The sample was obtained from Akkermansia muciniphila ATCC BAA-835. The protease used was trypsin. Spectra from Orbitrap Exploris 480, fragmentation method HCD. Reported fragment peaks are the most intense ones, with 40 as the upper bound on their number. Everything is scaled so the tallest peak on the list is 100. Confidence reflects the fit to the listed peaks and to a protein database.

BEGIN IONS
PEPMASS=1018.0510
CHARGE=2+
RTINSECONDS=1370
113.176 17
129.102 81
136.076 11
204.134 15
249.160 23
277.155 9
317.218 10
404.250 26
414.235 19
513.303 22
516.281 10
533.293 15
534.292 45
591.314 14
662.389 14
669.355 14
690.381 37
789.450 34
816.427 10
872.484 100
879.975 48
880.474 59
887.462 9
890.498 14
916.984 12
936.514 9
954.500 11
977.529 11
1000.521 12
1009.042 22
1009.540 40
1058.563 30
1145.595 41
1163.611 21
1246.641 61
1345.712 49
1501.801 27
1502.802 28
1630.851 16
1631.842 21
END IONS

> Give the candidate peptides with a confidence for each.
YLKEGVVTSWPNKESLGK [99%]

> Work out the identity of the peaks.
mz,ion
129.102,y1-H2O+
136.076,imm Y
204.134,y2+
249.160,a2+
277.155,b2+
317.218,y3+
404.250,y4+
414.235,int(KEGV)
516.281,b4-H2O+
533.293,y5+
534.292,b4+
591.314,b5+
662.389,a6+
669.355,int(PNKESL)
690.381,b6+
789.450,b7+
816.427,b14++
872.484,y8+
879.975,y16++
880.474,y16++ iso1
890.498,b8+
936.514,y17++
977.529,b9+
1009.042,parent-H2O++
1009.540,parent-NH3++
1058.563,y9+
1145.595,y10+
1163.611,b10+
1246.641,y11+
1345.712,y12+
1501.801,y14+
1502.802,b13+
1630.851,y15+
1631.842,b14+

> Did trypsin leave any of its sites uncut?
Missed cleavage count: 2; located after K3 and K13.

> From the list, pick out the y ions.
y2, y3, y4, y5, y8, y9, y10, y11, y12, y14, y15, y16 and y17.